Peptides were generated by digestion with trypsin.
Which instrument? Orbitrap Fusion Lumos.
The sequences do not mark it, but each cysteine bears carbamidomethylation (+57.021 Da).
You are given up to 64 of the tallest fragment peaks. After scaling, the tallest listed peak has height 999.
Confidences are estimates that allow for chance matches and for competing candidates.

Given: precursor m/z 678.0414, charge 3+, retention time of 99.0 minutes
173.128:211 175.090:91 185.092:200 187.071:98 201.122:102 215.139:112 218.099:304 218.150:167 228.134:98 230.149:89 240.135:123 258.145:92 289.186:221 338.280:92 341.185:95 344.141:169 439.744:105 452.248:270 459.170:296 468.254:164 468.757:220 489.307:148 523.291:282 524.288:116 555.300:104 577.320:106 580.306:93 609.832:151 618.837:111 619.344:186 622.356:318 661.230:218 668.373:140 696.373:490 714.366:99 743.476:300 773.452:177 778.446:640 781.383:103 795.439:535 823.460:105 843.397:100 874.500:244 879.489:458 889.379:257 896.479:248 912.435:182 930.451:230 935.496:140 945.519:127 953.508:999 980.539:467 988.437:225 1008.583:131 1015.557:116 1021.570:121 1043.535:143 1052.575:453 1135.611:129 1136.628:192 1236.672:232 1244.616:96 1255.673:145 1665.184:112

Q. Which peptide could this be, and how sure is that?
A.
1. KGFSYLVTGVTTVGVAYAAK | 0.99

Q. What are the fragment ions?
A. 201.12 [y2-NH3], 218.15 [y2], 228.13 [int GVA], 240.14 [int VTG-H2O], 258.15 [int VTG], 289.19 [y3], 439.74 [b8-H2O 2+], 452.25 [y4], 468.25 [b9-H2O 2+], 523.29 [y5], 577.32 [b11 2+], 618.84 [b12-H2O 2+], 619.34 [y13 2+], 622.36 [y6], 668.37 [b13-H2O 2+], 696.37 [b6], 778.45 [y8], 795.44 [b7], 879.49 [y9], 896.48 [b8], 935.50 [b9-H2O], 953.51 [b9], 980.54 [y10], 1052.58 [b10], 1135.61 [b11-H2O], 1136.63 [y12], 1236.67 [b12-H2O]

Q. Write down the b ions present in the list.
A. b6, b7, b8, b9, b10 and b11.